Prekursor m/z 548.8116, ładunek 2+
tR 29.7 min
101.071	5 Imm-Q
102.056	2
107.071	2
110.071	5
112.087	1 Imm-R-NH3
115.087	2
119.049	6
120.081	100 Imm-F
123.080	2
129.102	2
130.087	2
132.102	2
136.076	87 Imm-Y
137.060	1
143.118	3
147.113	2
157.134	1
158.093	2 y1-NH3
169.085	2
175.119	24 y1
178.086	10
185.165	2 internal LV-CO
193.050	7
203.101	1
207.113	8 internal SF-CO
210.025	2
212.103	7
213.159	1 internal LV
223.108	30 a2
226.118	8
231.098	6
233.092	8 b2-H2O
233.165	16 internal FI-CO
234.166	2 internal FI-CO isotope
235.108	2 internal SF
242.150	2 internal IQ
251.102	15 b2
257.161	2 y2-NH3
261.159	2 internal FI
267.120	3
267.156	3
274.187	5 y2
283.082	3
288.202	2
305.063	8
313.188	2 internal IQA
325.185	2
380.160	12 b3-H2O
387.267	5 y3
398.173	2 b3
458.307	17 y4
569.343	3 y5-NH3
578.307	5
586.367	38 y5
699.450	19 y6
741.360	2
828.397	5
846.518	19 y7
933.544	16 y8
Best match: YSFIQALVR
How sure: 0.99
Calculated mass: 1095.6077 Da
Precursor error: +0.9 ppm
Protein match: Nuclear pore complex protein Nup205 (NUP205, Q92621)
Position in protein: 1993-2001
Order not fixed by the main ion series: none

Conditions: The sample is from Homo sapiens. Sample conditions: strain: HEK293T; material: cell lysate; genotype: transient expression of GFP; treatment: GFP bait (control); medium: DMEM with 10% fetal bovine serum; extract: GFP-Trap pulldown. The proteins were cleaved with trypsin. Setup: Orbitrap Fusion Lumos, HCD.